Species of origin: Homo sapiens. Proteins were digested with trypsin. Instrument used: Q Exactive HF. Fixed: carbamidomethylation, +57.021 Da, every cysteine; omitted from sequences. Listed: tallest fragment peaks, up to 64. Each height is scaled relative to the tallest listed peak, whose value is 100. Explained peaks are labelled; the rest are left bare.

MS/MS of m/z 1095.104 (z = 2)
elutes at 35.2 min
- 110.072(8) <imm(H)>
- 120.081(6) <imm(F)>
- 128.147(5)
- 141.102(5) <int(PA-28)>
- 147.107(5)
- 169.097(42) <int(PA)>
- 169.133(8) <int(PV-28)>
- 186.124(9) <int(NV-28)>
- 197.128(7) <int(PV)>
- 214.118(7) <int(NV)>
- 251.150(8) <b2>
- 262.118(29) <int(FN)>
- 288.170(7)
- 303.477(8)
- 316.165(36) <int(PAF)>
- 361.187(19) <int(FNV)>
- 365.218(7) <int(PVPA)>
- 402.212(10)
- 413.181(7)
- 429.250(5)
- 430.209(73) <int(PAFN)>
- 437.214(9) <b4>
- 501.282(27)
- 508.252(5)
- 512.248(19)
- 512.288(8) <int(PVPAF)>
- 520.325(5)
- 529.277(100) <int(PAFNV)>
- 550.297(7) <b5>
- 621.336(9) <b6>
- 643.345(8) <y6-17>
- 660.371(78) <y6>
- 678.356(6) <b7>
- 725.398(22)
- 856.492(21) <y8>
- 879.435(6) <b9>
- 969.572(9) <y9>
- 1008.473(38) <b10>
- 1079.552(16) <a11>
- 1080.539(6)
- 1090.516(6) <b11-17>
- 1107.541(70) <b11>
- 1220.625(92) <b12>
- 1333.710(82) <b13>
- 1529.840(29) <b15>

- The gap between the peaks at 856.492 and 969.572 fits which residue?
  The interval measures 113.080 and matches leucine or isoleucine (L/I), residue mass 113.084.

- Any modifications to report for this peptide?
  No modification to report.

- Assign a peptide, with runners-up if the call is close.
  HIADLAGNSEVILPVPAFNVI
Confidence: 0.99

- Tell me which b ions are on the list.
  b2, b4, b5, b6, b7, b9, b10, b11, b12, b13 and b15.